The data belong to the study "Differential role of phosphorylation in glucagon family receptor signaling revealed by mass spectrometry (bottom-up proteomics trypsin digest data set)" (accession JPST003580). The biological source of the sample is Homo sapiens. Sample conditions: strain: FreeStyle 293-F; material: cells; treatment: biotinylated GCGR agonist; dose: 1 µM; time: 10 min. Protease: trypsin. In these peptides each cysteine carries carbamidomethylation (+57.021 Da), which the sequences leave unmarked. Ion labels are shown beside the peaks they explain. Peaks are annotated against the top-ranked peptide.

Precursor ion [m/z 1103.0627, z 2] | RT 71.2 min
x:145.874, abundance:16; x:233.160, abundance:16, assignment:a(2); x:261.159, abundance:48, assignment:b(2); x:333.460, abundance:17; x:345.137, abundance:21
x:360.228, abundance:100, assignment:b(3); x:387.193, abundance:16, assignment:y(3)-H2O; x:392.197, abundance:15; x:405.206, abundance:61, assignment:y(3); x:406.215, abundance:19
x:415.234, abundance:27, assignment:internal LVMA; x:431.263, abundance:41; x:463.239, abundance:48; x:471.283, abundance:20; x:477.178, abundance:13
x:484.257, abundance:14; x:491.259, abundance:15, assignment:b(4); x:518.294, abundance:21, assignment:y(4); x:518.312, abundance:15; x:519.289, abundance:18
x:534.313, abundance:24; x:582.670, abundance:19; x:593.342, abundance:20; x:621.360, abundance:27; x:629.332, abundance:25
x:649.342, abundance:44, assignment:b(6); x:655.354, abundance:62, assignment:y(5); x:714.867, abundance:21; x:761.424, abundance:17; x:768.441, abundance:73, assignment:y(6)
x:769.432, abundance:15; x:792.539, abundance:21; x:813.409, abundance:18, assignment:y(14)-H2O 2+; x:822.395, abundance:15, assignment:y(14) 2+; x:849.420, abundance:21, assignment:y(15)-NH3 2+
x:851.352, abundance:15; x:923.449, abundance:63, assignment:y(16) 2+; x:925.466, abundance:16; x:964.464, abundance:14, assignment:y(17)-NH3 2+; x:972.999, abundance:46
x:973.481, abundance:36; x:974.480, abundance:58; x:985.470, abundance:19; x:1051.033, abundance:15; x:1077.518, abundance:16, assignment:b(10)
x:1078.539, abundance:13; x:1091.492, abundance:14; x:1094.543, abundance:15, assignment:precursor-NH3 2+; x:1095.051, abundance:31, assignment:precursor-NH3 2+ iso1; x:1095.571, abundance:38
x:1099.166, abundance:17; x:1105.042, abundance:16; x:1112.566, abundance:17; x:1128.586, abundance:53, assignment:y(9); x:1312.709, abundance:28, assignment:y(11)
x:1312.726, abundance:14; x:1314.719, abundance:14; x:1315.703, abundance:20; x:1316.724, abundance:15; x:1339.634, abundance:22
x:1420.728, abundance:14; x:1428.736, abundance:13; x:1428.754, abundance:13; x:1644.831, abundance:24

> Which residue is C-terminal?
R (arginine).

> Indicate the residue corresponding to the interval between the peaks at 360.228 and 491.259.
The gap is 131.031, which matches methionine (M), residue mass 131.040.

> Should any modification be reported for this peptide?
No, none to report.

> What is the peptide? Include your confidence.
FLVMASEDALCTVLHLTER (99%)

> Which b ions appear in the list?
b2, b3, b4, b6 and b10.

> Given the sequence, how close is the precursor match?
The error is +6.3 ppm relative to the theoretical m/z of 1103.0558.